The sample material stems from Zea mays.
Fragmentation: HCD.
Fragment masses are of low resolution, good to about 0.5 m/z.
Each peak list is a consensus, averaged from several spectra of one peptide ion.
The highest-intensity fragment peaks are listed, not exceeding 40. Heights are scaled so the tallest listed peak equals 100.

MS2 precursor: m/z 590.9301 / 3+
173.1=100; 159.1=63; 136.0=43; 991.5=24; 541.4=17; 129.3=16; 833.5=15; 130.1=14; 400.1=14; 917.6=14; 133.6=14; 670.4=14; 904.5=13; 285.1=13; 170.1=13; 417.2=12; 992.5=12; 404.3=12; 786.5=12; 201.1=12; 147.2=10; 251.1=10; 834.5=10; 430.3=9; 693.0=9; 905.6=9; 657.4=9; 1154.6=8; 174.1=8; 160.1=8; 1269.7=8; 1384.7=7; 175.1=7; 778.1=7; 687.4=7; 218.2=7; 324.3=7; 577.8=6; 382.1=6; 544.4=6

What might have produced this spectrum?
#1 SLWDDYSAYEHWAK (prob. 99%)

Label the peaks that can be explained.
147.2 = y1; 218.2 = y2; 404.3 = y3; 541.4 = y4; 670.4 = y5; 833.5 = y6; 417.2 = y6 2+; 904.5 = y7; 991.5 = y8; 1154.6 = y9; 577.8 = y9 2+; 1269.7 = y10; 1384.7 = y11; 693.0 = y11 2+; 201.1 = b2; 173.1 = a2; 136.0 = immonium Y; 159.1 = immonium W; 834.5 = y6 M+1; 905.6 = y7 M+1; 992.5 = y8 M+1

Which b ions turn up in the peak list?
b2.

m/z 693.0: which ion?
The annotation at m/z 693.0 is y11 2+, which stands for the last 11 residues (DDYSAYEHWAK), charge 2+.

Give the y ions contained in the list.
y1, y2, y3, y4, y5, y6, y7, y8, y9, y10 and y11.

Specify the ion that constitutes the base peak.
Assignment for m/z 173.1: a2, i.e. the first 2 residues (SL), charge 1+, minus CO.